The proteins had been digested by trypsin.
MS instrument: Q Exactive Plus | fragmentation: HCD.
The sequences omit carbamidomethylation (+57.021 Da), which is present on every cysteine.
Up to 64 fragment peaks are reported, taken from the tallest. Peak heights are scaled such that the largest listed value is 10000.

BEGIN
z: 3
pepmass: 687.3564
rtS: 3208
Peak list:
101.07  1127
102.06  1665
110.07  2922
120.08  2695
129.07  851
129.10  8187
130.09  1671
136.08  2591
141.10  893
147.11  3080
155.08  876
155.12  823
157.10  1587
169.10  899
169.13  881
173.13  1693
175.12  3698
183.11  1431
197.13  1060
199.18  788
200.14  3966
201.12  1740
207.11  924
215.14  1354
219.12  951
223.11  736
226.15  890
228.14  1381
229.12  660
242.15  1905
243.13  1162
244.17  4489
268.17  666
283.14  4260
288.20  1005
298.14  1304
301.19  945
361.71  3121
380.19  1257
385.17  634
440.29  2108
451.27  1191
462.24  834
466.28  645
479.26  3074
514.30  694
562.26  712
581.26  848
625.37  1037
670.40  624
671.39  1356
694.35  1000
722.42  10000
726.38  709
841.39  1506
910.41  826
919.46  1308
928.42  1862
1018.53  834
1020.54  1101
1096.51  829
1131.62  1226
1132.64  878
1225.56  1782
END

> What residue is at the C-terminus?
Lysine, K.

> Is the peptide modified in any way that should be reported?
Yes, the following: oxidation on M7.

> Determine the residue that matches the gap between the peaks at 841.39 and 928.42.
Measured gap 87.03 versus residue mass 87.03: a match to serine (S).

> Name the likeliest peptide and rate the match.
* NLESHLM(ox)SPAEIPGQPVPK [99%]

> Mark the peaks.
Imm-Q at 101.07, Imm-E at 102.06, Imm-H at 110.07, y1-18 at 129.10, y1-17 at 130.09, y1 at 147.11, a2 at 200.14, y2-18 at 226.15, b2 at 228.14, y2 at 244.17, int. IPG at 268.17, int. PGQ at 283.14, int. PAE at 298.14, y7(2+) at 361.71, int. PGQP at 380.19, int. SPAE at 385.17, y4 at 440.29, int. PGQPV at 479.26, b5 at 581.26, y6 at 625.37, b6 at 694.35, y7 at 722.42, b7 at 841.39, b8-18 at 910.41, b8 at 928.42, b10 at 1096.51, y11 at 1132.64, b11 at 1225.56

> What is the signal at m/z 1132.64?
The signal at m/z 1132.64 corresponds to y11, namely the last 11 residues (PAEIPGQPVPK), charge 1+.